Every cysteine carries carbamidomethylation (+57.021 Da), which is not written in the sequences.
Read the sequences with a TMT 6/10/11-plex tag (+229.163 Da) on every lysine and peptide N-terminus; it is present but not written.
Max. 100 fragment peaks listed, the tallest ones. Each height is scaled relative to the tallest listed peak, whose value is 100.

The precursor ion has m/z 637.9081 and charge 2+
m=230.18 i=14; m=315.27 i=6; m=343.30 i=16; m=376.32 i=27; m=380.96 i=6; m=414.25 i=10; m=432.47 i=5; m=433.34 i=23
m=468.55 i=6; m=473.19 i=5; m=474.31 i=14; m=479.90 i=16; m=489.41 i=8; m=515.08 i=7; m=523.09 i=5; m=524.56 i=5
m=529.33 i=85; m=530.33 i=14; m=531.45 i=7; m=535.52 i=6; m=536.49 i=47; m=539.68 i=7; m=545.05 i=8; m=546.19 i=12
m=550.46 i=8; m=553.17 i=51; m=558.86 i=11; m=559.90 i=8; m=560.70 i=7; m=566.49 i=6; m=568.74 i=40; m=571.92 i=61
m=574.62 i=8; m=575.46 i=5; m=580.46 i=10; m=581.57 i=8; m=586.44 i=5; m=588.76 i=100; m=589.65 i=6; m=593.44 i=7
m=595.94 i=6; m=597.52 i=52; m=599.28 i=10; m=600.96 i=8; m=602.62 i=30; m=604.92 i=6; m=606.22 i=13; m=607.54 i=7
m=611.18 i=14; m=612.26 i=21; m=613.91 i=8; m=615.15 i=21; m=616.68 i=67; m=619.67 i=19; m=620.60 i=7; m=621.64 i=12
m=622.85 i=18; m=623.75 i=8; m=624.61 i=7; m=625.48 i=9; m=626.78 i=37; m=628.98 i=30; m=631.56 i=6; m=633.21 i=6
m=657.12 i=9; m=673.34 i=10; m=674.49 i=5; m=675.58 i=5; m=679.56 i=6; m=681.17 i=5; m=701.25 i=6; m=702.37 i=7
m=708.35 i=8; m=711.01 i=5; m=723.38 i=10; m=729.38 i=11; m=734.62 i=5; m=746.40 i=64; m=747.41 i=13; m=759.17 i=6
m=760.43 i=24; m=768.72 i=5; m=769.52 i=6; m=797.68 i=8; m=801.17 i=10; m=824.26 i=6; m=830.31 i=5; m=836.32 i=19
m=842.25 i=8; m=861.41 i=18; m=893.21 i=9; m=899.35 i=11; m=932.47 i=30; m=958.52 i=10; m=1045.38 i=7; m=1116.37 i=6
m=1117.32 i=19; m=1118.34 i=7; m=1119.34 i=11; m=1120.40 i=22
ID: LADISLGK (0.80); alternatively LADSLIGK (0.10)
Fragment assignments for the leading candidate: 315.27: a1 | 343.30: b1 | 376.32: y1 | 414.25: b2 | 433.34: y2 | 529.33: b3 | 530.33: b3 isotope | 546.19: y3 | 628.98: parent-H2O^2+ | 729.38: b5 | 746.40: y5 | 747.41: y5 isotope | 861.41: y6 | 899.35: b7 | 932.47: y7

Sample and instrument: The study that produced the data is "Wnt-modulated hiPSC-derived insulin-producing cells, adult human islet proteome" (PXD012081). The sample was prepared from Homo sapiens. The peptides result from digestion with trypsin. Spectra from Orbitrap Fusion, fragmentation method CID. Low-resolution MS/MS; allow 0.5 m/z on fragment masses.